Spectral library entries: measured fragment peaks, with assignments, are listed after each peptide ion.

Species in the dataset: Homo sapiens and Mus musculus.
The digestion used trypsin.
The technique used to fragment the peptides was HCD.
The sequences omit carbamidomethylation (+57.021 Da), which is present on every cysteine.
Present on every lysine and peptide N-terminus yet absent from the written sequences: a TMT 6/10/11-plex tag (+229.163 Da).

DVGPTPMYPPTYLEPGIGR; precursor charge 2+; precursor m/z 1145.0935
155.081	7	int(GP)
175.118	9	y(1)
230.169	55	intact tag
273.212	18	?
345.197	100	b(1)
376.274	15	?
416.270	35	a(2)
444.265	37	b(2)
457.296	9	?
459.224	9	int(YPPT)
482.272	11	y(5)-NH3
499.298	78	y(5)
501.287	43	b(3)
572.306	7	int(PPTYL)
598.338	9	b(4)
655.363	8	?
671.392	19	a(5)
681.375	10	b(5)-H2O
699.387	33	b(5)
701.351	15	int(PPTYLE)
732.485	9	?
774.415	9	?
899.483	11	a(7)
927.481	25	b(7)
1062.544	16	a(8)
1090.544	21	b(8)
1102.590	11	y(10)
1103.591	12	y(10) iso1
1136.599	11	?
1182.618	7	y(11)-NH3
1183.606	7	?
1199.635	46	y(11)
1200.640	48	y(11) iso1
1362.695	8	y(12)
1363.705	12	y(12) iso1
1590.790	14	y(14)
1591.794	34	?
1789.900	12	?
1846.916	18	?
1945.983	10	?
Est. probability: 99%

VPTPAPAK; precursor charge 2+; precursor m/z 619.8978
110.071	6	?
169.097	3	int(PA)
173.150	4	?
175.118	5	?
175.156	3	?
176.159	5	?
188.159	3	?
199.107	4	int(PT)
230.169	100	intact tag
248.180	11	?
272.686	11	?
273.212	3	?
301.207	5	?
301.243	42	a(1)
329.238	50	b(1)
343.253	5	?
376.275	27	y(1)
447.311	4	y(2)
489.264	3	?
491.299	3	?
527.340	7	b(3)
544.364	47	y(3)
574.349	8	?
587.367	4	?
587.862	34	?
588.346	64	?
588.841	3	?
615.402	4	y(4)
637.367	3	?
712.453	34	y(5)
800.412	4	?
813.494	4	y(6)
849.443	5	?
910.551	35	y(7)
1017.569	8	?
1018.556	10	?
1021.567	3	?
1081.614	5	?
1082.603	4	?
1084.616	4	?
Est. probability: 99%

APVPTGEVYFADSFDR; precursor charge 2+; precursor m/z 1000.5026
169.133	12	int(PV-CO)
175.119	40	y(1)
175.156	4	?
188.159	7	?
197.128	4	int(PV)
199.107	4	int(PT)
230.170	100	intact tag
273.119	7	y(2)-NH3
273.212	61	a(1)
301.207	88	b(1)
385.171	16	int(PTGE)
398.260	27	b(2)
469.333	31	a(3)
484.240	10	int(PTGEV)
497.328	39	b(3)
524.246	67	y(4)
639.272	4	y(5)
647.302	5	int(PTGEVY)
710.311	5	y(6)
752.840	5	?
857.377	5	y(7)
881.490	9	b(7)
980.557	5	b(8)
1020.440	7	y(8)
1021.444	7	y(8) iso1
1119.509	6	y(9)
1120.511	8	y(9) iso1
1144.623	4	?
1305.573	5	y(11)
1306.575	8	?
1407.619	7	?
1477.750	5	?
1486.656	5	y(13)-NH3
1503.672	13	y(13)
1504.671	43	?
1699.787	7	y(15)
1700.791	46	?
1771.833	7	?
1842.864	6	?
1843.866	10	?
Est. probability: 99%

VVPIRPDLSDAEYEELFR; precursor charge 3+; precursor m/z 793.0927
120.080	14	F immonium
136.075	17	Y immonium
175.119	52	y(1)
213.087	18	int(PD)
230.170	50	intact tag
301.244	28	a(1)
305.161	20	y(2)-NH3
329.239	58	b(1)
350.219	17	?
397.776	26	b(5) 2+
428.307	88	b(2)
435.271	29	y(3)
467.824	12	?
503.816	100	b(7) 2+
564.314	24	y(4)
638.443	16	b(4)
661.387	64	b(10) 2+
761.426	37	b(12) 2+
761.927	50	b(12) 2+ iso1
777.515	24	b(5)-NH3
787.422	18	p-NH3 3+
842.958	15	b(13) 2+
843.459	24	b(13) 2+ iso1
856.417	23	y(6)
907.478	22	b(14) 2+
907.980	45	b(14) 2+ iso1
958.504	12	?
972.001	21	b(15) 2+
972.501	56	?
975.984	31	?
1025.517	30	?
1056.496	47	y(8)
1075.052	14	?
1110.571	37	?
1111.070	71	?
1258.557	16	y(10)
1371.640	25	y(11)
1372.641	33	y(11) iso1
1583.718	15	y(13)
1584.720	26	y(13) iso1
Est. probability: 99%